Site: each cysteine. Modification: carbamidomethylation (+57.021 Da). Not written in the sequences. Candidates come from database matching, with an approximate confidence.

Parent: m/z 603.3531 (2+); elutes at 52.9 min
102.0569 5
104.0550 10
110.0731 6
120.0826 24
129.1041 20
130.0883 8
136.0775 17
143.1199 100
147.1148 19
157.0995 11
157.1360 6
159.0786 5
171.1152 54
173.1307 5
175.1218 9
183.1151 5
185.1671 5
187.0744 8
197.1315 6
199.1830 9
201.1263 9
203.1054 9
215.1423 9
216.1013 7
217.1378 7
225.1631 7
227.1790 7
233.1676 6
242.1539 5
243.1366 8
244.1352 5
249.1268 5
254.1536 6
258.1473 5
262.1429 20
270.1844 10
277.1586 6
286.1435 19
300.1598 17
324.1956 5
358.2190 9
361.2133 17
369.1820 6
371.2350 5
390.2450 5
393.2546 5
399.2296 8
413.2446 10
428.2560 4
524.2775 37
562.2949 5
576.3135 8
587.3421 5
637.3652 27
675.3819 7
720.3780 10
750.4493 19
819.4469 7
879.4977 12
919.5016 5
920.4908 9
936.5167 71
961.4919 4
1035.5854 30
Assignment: GIVGEIIYVDK - confident
Elemental formula: C56H92N12O17
Mass error: +17.7 ppm
Explained intensity: 72%
Species: Carnobacterium maltaromaticum
Fragment ions: 102.06 (imm. E), 129.10 (y1-H2O+), 130.09 (y1-NH3+), 136.08 (imm. Y), 143.12 (a2+), 147.11 (y1+), 157.10 (internal VG), 159.08 (internal GE-CO), 171.12 (b2+), 187.07 (internal GE), 199.18 (internal II-CO), 215.14 (internal EI-CO), 227.18 (internal II), 243.14 (internal EI), 244.14 (y2-H2O+), 262.14 (y2+), 270.18 (b3+), 277.16 (internal IY), 286.14 (internal VGE), 300.16 (internal GEI), 361.21 (y3+), 390.25 (internal IIY), 399.23 (internal IVGE), 413.24 (internal GEII), 524.28 (y4+), 637.37 (y5+), 750.45 (y6+), 879.50 (y7+), 936.52 (y8+), 1035.59 (y9+)

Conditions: The sample: material: bacterial cells; medium: meat simulation medium; time: exponential growth phase. Digested with trypsin. Instrument: Q Exactive HF-X (fragmentation by HCD).